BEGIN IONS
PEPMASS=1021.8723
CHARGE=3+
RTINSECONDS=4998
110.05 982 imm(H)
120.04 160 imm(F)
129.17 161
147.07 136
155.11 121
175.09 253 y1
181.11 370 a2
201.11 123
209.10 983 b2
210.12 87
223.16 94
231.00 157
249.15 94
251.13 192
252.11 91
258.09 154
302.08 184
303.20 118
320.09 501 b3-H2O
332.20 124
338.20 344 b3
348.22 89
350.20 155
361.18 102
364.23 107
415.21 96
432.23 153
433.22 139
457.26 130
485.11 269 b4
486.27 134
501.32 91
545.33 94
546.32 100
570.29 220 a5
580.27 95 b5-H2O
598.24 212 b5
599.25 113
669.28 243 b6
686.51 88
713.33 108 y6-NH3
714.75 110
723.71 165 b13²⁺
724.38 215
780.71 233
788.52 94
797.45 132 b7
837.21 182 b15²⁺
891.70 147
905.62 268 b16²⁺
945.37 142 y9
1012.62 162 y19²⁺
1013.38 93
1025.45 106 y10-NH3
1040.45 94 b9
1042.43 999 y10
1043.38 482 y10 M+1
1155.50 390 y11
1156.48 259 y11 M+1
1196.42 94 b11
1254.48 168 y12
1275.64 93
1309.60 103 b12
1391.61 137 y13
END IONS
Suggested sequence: HAEFLAQQDGVIHLLHVLPGSASMSLHR
Match confidence: 99%
Modified residues: none | Calculated mass: 3062.5872 Da | Explained intensity: 66% | Cleavages seen: 16 of 27 | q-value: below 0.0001 | Order not shown by the fragments: H1-A2, Q8-D9, G10-V11, G20-H27

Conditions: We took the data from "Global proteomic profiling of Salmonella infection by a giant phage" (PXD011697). The specimen is from Salmonella phage SPN3US. The sample: material: cells; medium: M9CA medium with glucose. For digestion, trypsin was used. Which instrument? Orbitrap Fusion Lumos. Fragment m/z values are accurate only to about 0.5.